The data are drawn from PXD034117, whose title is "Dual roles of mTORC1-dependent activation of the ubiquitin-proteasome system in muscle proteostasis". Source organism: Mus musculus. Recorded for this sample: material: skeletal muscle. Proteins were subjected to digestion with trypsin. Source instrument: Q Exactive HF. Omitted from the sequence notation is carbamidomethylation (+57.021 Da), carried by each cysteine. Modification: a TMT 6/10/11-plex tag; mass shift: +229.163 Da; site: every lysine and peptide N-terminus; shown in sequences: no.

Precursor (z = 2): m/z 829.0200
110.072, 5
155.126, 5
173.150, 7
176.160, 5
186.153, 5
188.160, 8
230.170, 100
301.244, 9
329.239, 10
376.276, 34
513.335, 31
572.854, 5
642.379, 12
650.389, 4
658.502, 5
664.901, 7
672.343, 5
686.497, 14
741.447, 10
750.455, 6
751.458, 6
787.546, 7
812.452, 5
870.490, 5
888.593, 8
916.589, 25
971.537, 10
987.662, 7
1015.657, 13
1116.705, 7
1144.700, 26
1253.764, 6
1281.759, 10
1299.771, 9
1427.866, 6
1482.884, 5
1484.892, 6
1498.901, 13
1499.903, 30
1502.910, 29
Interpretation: VKTEVEHK
Posterior probability: 0.99
Next best: none close
Modified residues: only the fixed ones | Chemical formula: C66[13C]12H132N15[15N]3O20 | Mass error: +4.6 ppm | Bonds covered: 7 of 7 | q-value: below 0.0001 | Protein match: Titin (Ttn, A2ASS6) | Location: 9678-9685 | Species: Mus musculus | Observed mass: 1656.025 Da
Assigned peaks: 230.170 whole tag, 376.276 y1, 513.335 y2, 1144.700 b6, 916.589 b4, 686.497 b2, 1015.657 b5, 642.379 y3, 971.537 y6, 741.447 y4, 329.239 b1, 1281.759 b7, 301.244 a1, 888.593 a4, 1116.705 a6, 664.901 y7^2+, 787.546 b3, 987.662 a5, 1253.764 a7, 658.502 a2, 110.072 immonium H, 572.854 b6^2+, 870.490 y5